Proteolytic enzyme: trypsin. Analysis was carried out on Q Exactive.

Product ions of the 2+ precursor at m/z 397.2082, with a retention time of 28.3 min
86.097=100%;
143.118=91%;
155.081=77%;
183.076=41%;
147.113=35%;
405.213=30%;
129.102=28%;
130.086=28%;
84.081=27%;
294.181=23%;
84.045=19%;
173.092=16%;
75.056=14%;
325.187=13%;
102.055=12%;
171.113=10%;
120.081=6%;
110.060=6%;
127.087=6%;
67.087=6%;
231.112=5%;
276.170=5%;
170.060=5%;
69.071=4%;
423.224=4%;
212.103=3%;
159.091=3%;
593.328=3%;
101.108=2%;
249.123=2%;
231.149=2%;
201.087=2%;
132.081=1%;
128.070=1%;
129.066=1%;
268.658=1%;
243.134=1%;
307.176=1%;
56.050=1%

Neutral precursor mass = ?
The calculation (m/z − 1.00728) × 2 returns 792.402 Da.

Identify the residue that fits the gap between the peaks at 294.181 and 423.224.
The spacing of 129.043 matches glutamate (E), whose residue mass is 129.043.

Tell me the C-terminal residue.
That is lysine (K).

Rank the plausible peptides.
* EAGIEFK (0.99)

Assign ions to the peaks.
84.045 = E-H2O immonium | 84.081 = K-NH3 immonium | 86.097 = L/I immonium | 101.108 = K immonium | 102.055 = a1 | 120.081 = F immonium | 129.066 = AG internal | 129.102 = y1-H2O | 130.086 = y1-NH3 | 143.118 = GI-CO internal | 147.113 = y1 | 171.113 = GI internal | 173.092 = a2 | 183.076 = b2-H2O | 201.087 = b2 | 243.134 = IE internal | 268.658 = y4++ | 276.170 = y2-H2O | 294.181 = y2 | 405.213 = y3-H2O | 423.224 = y3 | 593.328 = y5

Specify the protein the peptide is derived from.
Large ribosomal subunit protein uL10 (rplJ, A0A0B6ANX8), residues 47 to 53.

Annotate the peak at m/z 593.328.
m/z 593.328, ion y5, the last 5 residues (GIEFK), charge 1+.

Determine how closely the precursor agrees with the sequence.
The theoretical m/z is 397.2082, which gives an error of +0.1 ppm.